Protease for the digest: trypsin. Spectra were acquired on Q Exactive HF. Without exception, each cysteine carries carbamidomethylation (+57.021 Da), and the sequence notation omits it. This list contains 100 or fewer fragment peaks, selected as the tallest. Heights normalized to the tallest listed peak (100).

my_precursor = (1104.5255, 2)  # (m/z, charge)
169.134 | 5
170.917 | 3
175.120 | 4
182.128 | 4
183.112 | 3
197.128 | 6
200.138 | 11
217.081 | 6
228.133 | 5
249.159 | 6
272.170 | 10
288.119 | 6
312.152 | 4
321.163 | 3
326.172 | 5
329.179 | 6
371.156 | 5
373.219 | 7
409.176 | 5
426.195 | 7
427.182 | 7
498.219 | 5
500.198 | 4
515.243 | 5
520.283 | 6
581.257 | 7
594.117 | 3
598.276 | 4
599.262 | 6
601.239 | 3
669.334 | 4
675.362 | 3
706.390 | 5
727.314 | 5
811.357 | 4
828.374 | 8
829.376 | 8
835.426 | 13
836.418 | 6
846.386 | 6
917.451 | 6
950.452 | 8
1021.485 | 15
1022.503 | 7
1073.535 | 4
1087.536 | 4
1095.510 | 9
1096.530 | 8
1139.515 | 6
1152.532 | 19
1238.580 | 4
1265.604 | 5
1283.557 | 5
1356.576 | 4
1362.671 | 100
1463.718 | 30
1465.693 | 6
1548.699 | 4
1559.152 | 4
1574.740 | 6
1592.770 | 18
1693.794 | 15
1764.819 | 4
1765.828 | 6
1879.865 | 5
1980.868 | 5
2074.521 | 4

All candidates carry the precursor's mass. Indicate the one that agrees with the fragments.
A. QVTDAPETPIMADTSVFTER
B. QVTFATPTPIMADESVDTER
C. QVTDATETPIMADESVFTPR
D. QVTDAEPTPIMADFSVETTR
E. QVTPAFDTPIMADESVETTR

Option C: QVTDATETPIMADESVFTPR. Match counts for b and y ions: 7 for A, 4 for B, 20 for C, 7 for D and 4 for E.

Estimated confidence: 99%
Peak annotations: y12 (1362.67) | y13 (1463.72) | y10 (1152.53) | y14 (1592.77) | y9 (1021.49) | y15 (1693.79) | y7 (835.43) | a2 (200.14) | y2 (272.17) | p-H2O^2 (1095.51) | b8-H2O+i (829.38) | b8-H2O (828.37) | y8 (950.45) | b4-NH3 (427.18) | y3 (373.22) | b4-H2O (426.20) | int TD (217.08) | b6-NH3 (599.26) | int TDA (288.12) | y4 (520.28) | b8 (846.39) | y16+i (1765.83) | b3 (329.18) | y14-H2O (1574.74) | b5 (515.24) | y6 (706.39) | b2 (228.13) | b7-H2O (727.31) | b5-NH3 (498.22) | y11 (1265.60) | y17 (1879.87) | y16 (1764.82) | b3-NH3 (312.15) | b13-NH3 (1356.58) | b6-H2O (598.28) | y1 (175.12)